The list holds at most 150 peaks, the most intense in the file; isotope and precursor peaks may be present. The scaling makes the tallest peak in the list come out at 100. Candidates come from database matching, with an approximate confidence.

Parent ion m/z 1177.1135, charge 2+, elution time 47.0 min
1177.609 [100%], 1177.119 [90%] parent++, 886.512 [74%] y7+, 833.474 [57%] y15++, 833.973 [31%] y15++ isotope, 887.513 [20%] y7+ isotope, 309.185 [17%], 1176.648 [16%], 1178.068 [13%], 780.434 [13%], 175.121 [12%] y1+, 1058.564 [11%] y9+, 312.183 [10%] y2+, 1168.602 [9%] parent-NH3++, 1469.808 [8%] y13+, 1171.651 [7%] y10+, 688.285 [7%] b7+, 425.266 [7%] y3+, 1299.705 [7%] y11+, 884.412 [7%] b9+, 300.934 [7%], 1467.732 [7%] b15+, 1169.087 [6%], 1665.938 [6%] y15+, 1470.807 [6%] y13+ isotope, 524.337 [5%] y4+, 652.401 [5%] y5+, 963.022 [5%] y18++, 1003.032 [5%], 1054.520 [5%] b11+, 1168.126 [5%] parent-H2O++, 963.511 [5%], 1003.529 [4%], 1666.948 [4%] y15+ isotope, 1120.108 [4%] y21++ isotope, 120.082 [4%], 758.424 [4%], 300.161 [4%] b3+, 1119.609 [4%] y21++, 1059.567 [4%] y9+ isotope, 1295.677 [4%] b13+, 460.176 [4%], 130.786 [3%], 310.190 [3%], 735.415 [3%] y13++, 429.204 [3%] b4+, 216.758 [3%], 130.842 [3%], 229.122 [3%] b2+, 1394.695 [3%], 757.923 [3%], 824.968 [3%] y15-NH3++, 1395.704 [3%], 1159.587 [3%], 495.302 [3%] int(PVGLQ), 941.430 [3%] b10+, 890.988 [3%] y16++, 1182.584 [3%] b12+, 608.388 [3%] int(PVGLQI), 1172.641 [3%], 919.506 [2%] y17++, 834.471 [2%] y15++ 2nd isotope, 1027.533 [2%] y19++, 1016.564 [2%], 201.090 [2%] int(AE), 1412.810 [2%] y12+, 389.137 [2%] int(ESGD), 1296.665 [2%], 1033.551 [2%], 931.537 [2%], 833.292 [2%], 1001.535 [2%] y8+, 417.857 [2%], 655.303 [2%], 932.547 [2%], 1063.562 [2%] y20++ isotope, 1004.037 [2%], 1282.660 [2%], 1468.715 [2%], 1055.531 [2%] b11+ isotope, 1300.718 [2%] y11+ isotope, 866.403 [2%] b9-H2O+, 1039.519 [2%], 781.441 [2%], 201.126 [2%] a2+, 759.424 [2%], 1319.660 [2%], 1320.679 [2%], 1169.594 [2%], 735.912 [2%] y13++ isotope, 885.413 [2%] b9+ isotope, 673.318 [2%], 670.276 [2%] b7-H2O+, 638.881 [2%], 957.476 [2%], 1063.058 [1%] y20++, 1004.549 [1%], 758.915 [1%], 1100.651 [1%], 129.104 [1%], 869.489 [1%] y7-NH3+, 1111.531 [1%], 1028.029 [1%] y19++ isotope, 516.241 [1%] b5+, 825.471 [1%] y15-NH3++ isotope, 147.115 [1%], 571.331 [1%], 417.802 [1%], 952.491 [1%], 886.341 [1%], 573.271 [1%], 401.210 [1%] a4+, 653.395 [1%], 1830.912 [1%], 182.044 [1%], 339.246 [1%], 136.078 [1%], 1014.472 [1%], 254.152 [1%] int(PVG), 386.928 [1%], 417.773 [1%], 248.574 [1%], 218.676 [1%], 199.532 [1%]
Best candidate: DLAESGDPVGLQIGDPHQVIHR
Confidence: very high
Precursor mass error: +12.8 ppm
Bond coverage: 19 of 21
Protein match: GTP cyclohydrolase 1 type 2 homolog (C122C_1196, A0A9Q3SVF8)
Position in protein: 18-39
Organism: Leuconostoc gasicomitatum

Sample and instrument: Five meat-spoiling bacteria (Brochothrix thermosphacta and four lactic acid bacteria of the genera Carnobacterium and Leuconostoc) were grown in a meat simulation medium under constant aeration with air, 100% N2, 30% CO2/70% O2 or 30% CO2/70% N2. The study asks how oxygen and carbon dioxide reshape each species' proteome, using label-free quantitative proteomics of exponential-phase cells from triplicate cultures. Sample conditions: material: bacterial cells; medium: meat simulation medium; time: exponential growth phase. Cleaved with trypsin. The mass spectrometer used was Q Exactive HF-X, with HCD as the fragmentation method.